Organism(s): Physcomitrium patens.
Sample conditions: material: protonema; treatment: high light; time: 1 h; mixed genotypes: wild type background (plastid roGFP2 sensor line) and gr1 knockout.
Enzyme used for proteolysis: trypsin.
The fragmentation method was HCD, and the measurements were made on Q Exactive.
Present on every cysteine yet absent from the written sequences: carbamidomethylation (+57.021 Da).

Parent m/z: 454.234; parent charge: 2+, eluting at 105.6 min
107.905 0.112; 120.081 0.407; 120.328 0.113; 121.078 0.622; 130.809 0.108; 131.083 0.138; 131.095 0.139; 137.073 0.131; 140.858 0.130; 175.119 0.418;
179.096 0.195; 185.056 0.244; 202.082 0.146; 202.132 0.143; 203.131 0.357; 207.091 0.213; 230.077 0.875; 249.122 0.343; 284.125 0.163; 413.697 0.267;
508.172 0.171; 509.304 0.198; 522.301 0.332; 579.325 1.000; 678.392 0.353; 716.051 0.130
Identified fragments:
175.119: y1 +R
522.301: y4 +SFL
579.325: y5 +G
678.392: y6 +V
230.077: b2 +DN
202.082: a2
120.081: imm F
Interpretation: DNVGSFLR (98%)
Chemical formula: C39H62N12O13 | Theoretical neutral mass: 906.4559 Da | Matched intensity: 47% | Backbone bonds with an ion: 4 of 7 | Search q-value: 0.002 | Stretches of unproven order: D1-N2, S5-L7